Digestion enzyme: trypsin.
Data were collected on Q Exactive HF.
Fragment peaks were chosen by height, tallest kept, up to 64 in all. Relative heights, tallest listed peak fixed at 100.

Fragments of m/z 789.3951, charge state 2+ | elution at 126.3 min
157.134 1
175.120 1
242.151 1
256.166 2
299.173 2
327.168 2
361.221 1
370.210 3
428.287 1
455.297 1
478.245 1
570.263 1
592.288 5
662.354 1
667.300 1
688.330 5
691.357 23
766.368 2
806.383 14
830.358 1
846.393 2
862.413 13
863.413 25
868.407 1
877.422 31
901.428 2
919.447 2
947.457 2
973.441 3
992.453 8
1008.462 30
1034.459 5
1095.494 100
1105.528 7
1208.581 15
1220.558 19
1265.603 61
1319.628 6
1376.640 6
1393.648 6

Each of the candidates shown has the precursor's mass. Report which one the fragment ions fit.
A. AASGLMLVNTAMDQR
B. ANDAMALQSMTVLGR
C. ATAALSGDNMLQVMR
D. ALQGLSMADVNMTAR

D, i.e. ALQGLSMADVNMTAR. Compare the matched b and y ions: 1 for A, 1 for B, 1 for C and 12 for D.

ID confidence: 99%
Fragment assignments:
- y10, 1095.494
- y12, 1265.603
- y8, 877.422
- y9, 1008.462
- y6, 691.357
- y11, 1208.581
- y7, 806.383
- y13-NH3, 1376.640
- y13, 1393.648
- y13-H2O²⁺, 688.330
- y5, 592.288
- b4, 370.210
- internal LQG, 299.173
- a2, 157.134
- y1, 175.120
- internal LQ, 242.151
- y4, 478.245